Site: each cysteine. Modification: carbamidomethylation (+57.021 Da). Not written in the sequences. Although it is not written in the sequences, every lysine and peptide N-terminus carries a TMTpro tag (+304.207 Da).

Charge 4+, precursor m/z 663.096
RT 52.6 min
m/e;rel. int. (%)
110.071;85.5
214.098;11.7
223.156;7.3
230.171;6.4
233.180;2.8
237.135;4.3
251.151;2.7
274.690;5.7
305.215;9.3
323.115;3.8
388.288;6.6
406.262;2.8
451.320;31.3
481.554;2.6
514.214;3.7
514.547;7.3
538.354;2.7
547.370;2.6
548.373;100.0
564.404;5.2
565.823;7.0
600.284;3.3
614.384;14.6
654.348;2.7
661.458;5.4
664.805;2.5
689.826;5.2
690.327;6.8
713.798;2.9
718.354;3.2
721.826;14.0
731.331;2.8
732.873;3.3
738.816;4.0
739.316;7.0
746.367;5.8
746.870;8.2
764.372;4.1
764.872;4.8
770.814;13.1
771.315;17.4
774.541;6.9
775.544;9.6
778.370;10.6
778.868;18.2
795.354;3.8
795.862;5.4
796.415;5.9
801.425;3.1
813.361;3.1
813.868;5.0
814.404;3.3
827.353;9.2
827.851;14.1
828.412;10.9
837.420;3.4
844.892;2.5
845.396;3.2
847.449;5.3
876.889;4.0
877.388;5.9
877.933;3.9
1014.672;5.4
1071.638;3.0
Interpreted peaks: 451.320 [y1], 548.373 [y2], 274.690 [y2++], 661.458 [y3], 718.354 [b3], 713.798 [b8++], 770.814 [b9++], 514.214 [b9+++], 827.353 [b10++], 876.889 [b11++], 801.425 [b4-CH4SO], 600.284 [b7-H3PO4++], 664.805 [b8-H3PO4++], 721.826 [b9-H3PO4++], 778.370 [b10-H3PO4++], 223.156 [int(HI-CO)], 237.135 [int(VH)], 251.151 [int(HI)], 110.071 [imm H], 305.215 [cleaved tag], 771.315 [b9++ isotope], 778.868 [b10-H3PO4++ isotope], 827.851 [b10++ isotope], 877.388 [b11++ isotope]
Leading candidate: M(+15.99)HEFHS(+79.97)QENLVVHIPK
Confidence in the match: 0.99
Close rivals: n/a
Mods: oxidation on M1 and phosphorylation on S6 | Molecular formula: C103[13C]14H184N27[15N]4O34PS | Theoretical neutral mass: 2648.3431 Da | Bond coverage: 8 of 15 | Species: Homo sapiens | Observed mass: 2648.355 Da

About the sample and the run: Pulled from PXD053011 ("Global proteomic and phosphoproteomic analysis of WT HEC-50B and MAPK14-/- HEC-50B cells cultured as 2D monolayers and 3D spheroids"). Organism of origin: Homo sapiens. Sample details: strain: HEC-50B; material: cells; time: 12 days culture; extract: phosphopeptides (Fe-NTA enrichment); mixed conditions: wild type and MAPK14 knockout, 2D monolayer and 3D spheroid; fraction: 3. The proteins underwent trypsin digestion. Fragment spectra were generated by HCD and measured on Orbitrap Exploris 480.